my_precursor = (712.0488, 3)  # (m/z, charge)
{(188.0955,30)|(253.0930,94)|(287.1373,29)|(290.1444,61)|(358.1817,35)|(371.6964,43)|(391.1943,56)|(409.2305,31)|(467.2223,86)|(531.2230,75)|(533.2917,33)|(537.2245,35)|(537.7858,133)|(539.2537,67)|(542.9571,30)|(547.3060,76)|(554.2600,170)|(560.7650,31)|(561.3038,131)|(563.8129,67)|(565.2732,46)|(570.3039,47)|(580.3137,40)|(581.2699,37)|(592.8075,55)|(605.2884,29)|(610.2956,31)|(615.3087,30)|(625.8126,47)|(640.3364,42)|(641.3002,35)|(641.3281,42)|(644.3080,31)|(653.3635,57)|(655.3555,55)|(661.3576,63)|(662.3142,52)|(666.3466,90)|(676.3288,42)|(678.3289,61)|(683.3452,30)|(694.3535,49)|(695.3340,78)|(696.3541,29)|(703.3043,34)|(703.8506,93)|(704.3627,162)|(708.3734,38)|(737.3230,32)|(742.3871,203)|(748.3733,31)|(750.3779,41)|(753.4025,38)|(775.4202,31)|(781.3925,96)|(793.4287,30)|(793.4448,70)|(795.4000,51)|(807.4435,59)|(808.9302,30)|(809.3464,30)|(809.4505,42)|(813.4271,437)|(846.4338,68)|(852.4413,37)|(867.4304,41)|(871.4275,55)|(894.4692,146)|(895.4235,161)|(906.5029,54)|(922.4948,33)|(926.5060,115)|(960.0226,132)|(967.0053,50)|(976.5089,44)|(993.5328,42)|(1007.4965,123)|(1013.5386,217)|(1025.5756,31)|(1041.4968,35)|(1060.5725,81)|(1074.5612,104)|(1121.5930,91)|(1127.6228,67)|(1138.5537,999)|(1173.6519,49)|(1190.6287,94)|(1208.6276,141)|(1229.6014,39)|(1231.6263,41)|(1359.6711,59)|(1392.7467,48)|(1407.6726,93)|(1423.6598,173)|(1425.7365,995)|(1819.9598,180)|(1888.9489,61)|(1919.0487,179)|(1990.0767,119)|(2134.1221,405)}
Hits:
* (cam)-SAVADKHELLSLASSNHLGK [0.75]
Assigned peaks: 813.43 (y8), 2134.12 (precursor), 1013.54 (y10), 742.39 (y7), 1819.96 (y17), 1919.05 (y18), 895.42 (b8), 1208.63 (b11), 960.02 (y18++), 561.30 (b10++), 1990.08 (y19), 926.51 (y9), 1190.63 (b11-H2O), 1121.59 (b10), 563.81 (y11++), 661.36 (b12++), 655.36 (y6), 795.40 (y8-H2O), 1392.75 (b13), 371.70 (y7++), 867.43 (a8), 753.40 (y14++), 748.37 (b7-H2O), 808.93 (y15-NH3++)

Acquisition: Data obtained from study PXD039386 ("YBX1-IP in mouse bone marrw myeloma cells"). The sample was taken from Mus musculus. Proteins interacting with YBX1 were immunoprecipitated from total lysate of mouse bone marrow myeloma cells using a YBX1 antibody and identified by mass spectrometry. Cell lysis, YBX1 immunoprecipitation, SDS-PAGE, in-gel reduction (DTT), alkylation (iodoacetamide) and trypsin digestion, peptide extraction with acetonitrile/formic acid; LC-MS/MS on Q Exactive HF. Recorded for this sample: material: bone marrow myeloma cells; treatment: immunoprecipitation with anti-YBX1 antibody; extract: YBX1 immunoprecipitate, in-gel trypsin digest. Digestion was done with trypsin. The spectra come from Q Exactive HF, and fragmentation was by CID.